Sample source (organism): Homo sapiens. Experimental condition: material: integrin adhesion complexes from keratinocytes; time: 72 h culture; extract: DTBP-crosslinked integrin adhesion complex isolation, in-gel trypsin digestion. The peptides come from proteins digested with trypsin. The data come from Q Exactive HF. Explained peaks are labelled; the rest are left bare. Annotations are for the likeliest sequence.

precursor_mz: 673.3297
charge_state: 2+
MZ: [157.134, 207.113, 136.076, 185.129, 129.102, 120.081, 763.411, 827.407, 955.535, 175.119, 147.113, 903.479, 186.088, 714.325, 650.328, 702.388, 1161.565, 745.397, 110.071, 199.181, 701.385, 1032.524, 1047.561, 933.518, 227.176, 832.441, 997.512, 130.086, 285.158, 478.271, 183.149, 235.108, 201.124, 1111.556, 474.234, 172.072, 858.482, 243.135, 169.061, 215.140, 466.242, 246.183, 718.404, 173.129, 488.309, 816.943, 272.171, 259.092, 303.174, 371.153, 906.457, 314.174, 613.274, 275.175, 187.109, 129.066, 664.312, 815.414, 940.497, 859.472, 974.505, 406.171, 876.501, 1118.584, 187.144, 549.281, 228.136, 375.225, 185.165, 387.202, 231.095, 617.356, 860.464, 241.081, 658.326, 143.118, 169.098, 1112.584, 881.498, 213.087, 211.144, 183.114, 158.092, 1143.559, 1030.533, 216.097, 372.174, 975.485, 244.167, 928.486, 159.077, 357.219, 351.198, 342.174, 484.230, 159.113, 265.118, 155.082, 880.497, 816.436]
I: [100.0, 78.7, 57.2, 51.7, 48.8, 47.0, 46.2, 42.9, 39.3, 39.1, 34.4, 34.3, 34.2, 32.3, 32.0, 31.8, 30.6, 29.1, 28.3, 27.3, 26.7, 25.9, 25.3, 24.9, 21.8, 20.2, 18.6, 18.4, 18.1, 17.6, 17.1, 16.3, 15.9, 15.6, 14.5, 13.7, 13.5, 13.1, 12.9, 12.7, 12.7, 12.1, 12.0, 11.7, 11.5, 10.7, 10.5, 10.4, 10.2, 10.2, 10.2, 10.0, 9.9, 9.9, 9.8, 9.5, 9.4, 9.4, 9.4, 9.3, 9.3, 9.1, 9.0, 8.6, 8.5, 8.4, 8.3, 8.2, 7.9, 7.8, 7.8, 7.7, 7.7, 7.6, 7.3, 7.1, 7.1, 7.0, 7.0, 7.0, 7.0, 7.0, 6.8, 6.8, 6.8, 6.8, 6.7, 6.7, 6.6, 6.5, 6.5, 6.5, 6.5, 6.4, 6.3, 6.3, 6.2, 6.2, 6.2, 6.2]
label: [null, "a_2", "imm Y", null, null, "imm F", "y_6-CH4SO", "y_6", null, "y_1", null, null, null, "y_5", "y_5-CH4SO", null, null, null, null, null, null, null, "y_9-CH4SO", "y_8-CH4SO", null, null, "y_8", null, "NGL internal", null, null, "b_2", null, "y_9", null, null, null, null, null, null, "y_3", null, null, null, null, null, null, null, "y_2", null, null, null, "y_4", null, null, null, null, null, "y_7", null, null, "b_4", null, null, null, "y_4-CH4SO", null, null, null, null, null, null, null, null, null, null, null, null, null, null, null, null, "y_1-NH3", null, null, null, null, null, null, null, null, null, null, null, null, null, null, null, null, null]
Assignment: SFNGLLTM[Oxidation]YQR (very strong)
Modified residues: oxidation on M8
Chemical formula: C59H92N16O18S
Theoretical neutral mass: 1344.6496 Da
Explained intensity: 32%
Cleavages seen: 9 of 10
Taxon: Homo sapiens